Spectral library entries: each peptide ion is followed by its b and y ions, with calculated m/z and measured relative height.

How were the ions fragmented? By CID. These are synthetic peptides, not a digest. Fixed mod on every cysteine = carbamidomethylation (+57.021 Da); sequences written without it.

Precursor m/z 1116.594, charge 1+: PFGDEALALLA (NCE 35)
417.177 13 b4
500.344 1 y5
546.219 5 b5
617.257 5 b6
730.341 11 b7
801.378 31 b8
914.462 85 b9
1027.546 100 b10

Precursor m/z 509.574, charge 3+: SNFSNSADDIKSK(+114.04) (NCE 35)
202.082 21 b2
295.187 4 y4^2
349.151 8 b3
352.701 4 y5^2
410.214 6 y6^2
436.183 4 b4
445.733 7 y7^2
476.283 27 y3
489.249 12 y8^2
546.270 24 y9^2
550.226 2 b5
590.267 65 b11^2
633.784 1 b12^2
637.258 4 b6
663.320 100 y11^2
704.394 6 y5
708.295 2 b7
720.342 5 y12^2
819.421 13 y6
823.322 1 b8
890.458 2 y7
938.349 4 b9

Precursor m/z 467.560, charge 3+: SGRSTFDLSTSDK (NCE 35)
245.124 6 b5^2
262.140 4 y2
269.129 4 y5^2
318.659 17 b6^2
325.671 23 y6^2
349.172 13 y3
376.172 52 b7^2
383.185 31 y7^2
388.194 4 b4
432.714 100 b8^2
450.219 50 y4
456.719 6 y8^2
476.230 13 b9^2
489.242 8 b5
526.754 4 b10^2
537.251 96 y5
570.270 48 b11^2
627.784 4 b12^2
628.810 4 y11^2
636.310 27 b6
650.336 31 y6
657.320 2 y12^2
751.337 29 b7
765.362 29 y7
864.421 2 b8

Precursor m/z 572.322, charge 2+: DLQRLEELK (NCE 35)
229.118 1 b2
260.197 31 y2
389.239 7 y3
442.727 2 b7^2
458.267 4 y7^2
499.269 2 b8^2
513.278 5 b4
514.809 73 y8^2
518.282 4 y4
626.362 5 b5
631.366 4 y5
755.405 24 b6
787.467 4 y6
884.447 100 b7
915.526 2 y7
997.531 44 b8

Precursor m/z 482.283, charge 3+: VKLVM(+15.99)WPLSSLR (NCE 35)
175.119 2 y1
228.171 8 b2
231.637 2 y4^2
288.203 3 y2
294.183 4 b5^2
336.706 69 y6^2
341.255 4 b3
375.235 16 y3
387.223 33 b6^2
429.745 34 y7^2
435.749 48 b7^2
440.323 9 b4
462.267 100 y4
492.291 15 b8^2
503.263 10 y8^2
535.807 12 b9^2
552.797 4 y9^2
575.351 37 y5
587.359 21 b5
609.339 17 y10^2
672.404 41 y6
673.387 20 y11^2
773.438 34 b6
858.483 3 y7
983.575 2 b8

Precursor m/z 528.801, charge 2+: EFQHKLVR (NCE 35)
175.119 21 y1
258.187 2 y4^2
274.187 21 y2
277.118 3 b2
326.716 20 y5^2
387.271 75 y3
390.746 15 y6^2
405.177 6 b3
441.745 4 b7^2
464.280 77 y7^2
515.366 56 y4
542.236 7 b4
652.425 100 y5
670.331 14 b5
780.484 20 y6
783.415 7 b6
882.483 22 b7

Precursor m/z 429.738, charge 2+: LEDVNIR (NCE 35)
175.119 3 y1
243.134 37 b2
288.203 2 y2
358.161 10 b3
373.196 3 y6^2
402.246 14 y3
457.229 2 b4
501.314 9 y4
571.272 2 b5
616.341 100 y5
684.356 1 b6
745.384 10 y6

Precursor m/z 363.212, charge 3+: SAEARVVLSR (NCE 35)
131.579 9 y2^2
159.076 10 b2
262.151 1 y2
288.119 2 b3
307.666 2 b6^2
357.201 3 b7^2
375.235 7 y3
400.759 13 y7^2
457.259 1 b9^2
465.280 100 y8^2
474.303 1 y4
500.799 7 y9^2
614.326 1 b6

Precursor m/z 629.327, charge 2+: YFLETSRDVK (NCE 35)
246.181 35 y2
311.139 16 b2
361.208 1 y3
424.223 4 b3
474.261 18 y8^2
517.309 2 y4
547.796 7 y9^2
553.266 3 b4
604.341 5 y5
705.389 18 y6
834.432 15 y7
897.446 3 b7
947.516 19 y8
1012.473 100 b8
1094.584 1 y9
1111.542 20 b9

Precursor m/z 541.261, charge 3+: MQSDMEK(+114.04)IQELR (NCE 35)
175.119 5 y1
260.106 19 b2
273.156 2 y4^2
288.203 22 y2
329.698 4 y5^2
347.138 2 b3
417.246 23 y3
450.767 11 y6^2
462.165 6 b4
482.697 14 b7^2
515.288 11 y7^2
545.304 9 y4
580.808 22 y8^2
593.206 5 b5
603.268 4 b9^2
638.322 9 y9^2
658.388 30 y5
667.789 9 b10^2
681.838 100 y10^2
722.248 13 b6
724.331 3 b11^2
745.867 15 y11^2
900.526 3 y6
964.386 4 b7
1077.470 2 b8

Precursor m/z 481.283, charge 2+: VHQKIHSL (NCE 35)
219.134 10 y2
237.135 100 b2
356.193 18 y3
363.219 4 y6^2
365.193 18 b3
372.219 49 b6^2
415.735 45 b7^2
431.748 80 y7^2
469.277 12 y4
493.288 2 b4
597.372 18 y5
606.372 14 b5
725.430 80 y6
743.431 8 b6

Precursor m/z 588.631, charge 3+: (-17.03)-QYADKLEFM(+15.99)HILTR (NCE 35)
175.119 7 y1
275.103 7 b2
276.167 12 y2
295.134 4 b5^2
320.200 31 y5^2
346.140 8 b3
389.251 100 y3
393.718 13 y6^2
416.198 4 b7^2
461.167 13 b4
467.252 52 y7^2
489.732 16 b8^2
502.335 89 y4
531.774 28 y8^2
563.250 12 b9^2
631.779 53 b10^2
639.394 77 y5
652.363 36 y10^2
688.321 41 b11^2
702.346 19 b6
709.877 32 y11^2
744.863 7 b12^2
745.395 29 y12^2
786.429 9 y6
795.387 3 b13^2
831.388 36 b7
933.497 8 y7
978.457 23 b8
1062.540 7 y8
1125.492 8 b9
1262.551 4 b10

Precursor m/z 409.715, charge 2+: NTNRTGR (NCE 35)
175.119 61 y1
216.098 48 b2
232.140 33 y2
245.148 21 y4^2
294.148 39 b5^2
302.170 30 y5^2
322.659 12 b6^2
330.141 18 b3
333.188 100 y3
352.694 76 y6^2
486.242 36 b4
489.289 6 y4
587.290 67 b5
603.332 15 y5
644.311 91 b6

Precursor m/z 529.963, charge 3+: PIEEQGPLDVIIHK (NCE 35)
199.132 5 y3^2
211.144 24 b2
255.674 3 y4^2
284.172 23 y2
305.208 12 y5^2
340.187 16 b3
362.721 11 y6^2
397.256 35 y3
419.263 5 y7^2
467.790 59 y8^2
469.229 27 b4
496.300 55 y9^2
510.340 93 y4
560.330 18 y10^2
597.288 30 b5
609.408 42 y5
624.851 46 y11^2
654.309 53 b6
689.372 100 y12^2
721.388 32 b13^2
724.435 74 y6
745.914 49 y13^2
751.362 9 b7
837.519 19 y7
864.446 7 b8
934.572 11 y8
979.473 24 b9
991.594 11 y9
1078.542 8 b10
1191.626 3 b11
1304.710 3 b12